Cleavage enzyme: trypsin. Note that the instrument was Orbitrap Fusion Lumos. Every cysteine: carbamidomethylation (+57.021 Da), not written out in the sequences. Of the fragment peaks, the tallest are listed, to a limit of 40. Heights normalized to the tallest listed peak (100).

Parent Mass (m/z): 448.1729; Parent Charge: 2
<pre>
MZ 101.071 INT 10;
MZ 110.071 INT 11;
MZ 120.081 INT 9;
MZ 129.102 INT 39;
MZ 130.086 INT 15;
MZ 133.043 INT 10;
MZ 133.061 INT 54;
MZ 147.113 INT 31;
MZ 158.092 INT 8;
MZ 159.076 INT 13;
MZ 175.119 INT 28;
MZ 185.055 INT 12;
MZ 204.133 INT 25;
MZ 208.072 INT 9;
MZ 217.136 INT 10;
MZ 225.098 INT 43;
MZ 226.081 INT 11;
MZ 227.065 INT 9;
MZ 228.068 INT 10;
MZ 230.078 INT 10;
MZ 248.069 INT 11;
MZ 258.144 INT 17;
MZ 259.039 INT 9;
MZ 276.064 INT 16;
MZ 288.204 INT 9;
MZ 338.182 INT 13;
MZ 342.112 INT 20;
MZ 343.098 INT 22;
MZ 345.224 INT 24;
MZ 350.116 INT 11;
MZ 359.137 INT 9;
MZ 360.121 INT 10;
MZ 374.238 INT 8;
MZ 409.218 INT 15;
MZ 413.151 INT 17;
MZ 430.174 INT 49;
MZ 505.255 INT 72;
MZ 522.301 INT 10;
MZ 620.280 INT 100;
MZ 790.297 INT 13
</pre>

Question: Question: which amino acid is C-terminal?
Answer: Arginine, symbol R.

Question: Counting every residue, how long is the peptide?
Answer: 7 residues in total.

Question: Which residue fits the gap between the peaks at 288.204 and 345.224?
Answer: A gap of 57.020 fits glycine (G), residue mass 57.021.

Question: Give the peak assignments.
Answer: {"175.119": "y1 +R", "288.204": "y2 +L", "345.224": "y3 +G", "505.255": "y4 +C", "620.280": "y5 +D", "276.064": "b2 +DC", "158.092": "y1-NH3", "248.069": "a2", "133.043": "C(cam) immonium"}

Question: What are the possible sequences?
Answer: DCDCGLR 99%

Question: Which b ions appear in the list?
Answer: b2.